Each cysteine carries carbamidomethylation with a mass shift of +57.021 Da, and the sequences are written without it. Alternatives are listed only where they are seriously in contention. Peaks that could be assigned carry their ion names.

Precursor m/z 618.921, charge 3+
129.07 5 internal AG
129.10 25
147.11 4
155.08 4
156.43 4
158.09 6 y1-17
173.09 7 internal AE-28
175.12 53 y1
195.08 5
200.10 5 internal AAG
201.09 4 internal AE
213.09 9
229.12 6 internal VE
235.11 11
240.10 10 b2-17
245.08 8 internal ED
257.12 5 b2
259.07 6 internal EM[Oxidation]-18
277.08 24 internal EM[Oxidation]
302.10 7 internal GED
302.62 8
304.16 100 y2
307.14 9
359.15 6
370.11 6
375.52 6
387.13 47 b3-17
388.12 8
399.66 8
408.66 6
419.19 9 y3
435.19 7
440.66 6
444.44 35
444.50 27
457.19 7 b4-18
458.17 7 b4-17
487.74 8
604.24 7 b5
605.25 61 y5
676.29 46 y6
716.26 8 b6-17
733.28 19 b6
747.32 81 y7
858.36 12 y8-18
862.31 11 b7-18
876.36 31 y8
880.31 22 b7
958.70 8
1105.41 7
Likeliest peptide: QQM[Oxidation]AEEM[Oxidation]VEAAGEDER
Confidence: 0.99
Modifications: oxidation on M3 and oxidation on M7; Elemental formula: C71H115N21O33S2; Matched intensity: 74%; Backbone bonds with an ion: 11 of 15; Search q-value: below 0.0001; Organism: Homo sapiens

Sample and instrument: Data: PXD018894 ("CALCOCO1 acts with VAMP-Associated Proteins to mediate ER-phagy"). Sample from Homo sapiens. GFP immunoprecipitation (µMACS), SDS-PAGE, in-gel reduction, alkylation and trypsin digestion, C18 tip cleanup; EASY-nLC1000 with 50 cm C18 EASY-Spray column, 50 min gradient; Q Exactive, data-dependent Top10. Peptides were generated by digestion with trypsin. Setup: Q Exactive, HCD.